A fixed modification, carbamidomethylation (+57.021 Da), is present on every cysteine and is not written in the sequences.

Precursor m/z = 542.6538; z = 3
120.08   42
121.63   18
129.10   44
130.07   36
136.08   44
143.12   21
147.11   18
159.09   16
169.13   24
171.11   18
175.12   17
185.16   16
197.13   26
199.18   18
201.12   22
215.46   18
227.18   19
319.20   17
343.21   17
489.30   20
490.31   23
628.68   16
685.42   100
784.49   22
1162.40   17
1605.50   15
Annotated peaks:
m/z 147.11: y1
m/z 319.20: y3
m/z 489.30: y5
m/z 685.42: y7
m/z 343.21: y7++
m/z 784.49: y8
m/z 171.11: b2
m/z 129.10: y1-H2O
m/z 201.12: y2-NH3
m/z 143.12: a2
Rank 1: VADTQTIIVPVGITAK
Reliability: fairly confident, 90%
Calculated mass: 1624.9400 Da; Precursor error: -0.2 ppm; Matched intensity: 45%; Bonds covered: 6 of 15; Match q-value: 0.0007; From protein: proline--tRNA ligase (ASPBRDRAFT_187593, A0A1L9U5D7); Position in protein: 378-393; Observed mass: 1624.940 Da

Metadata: Species of origin: Aspergillus brasiliensis CBS 101740. Experimental condition: strain: CBS 101740; material: conidia; treatment: untreated control; dose: 0 J/cm2. The enzyme used for digestion was trypsin. The peptides were measured on Q Exactive HF.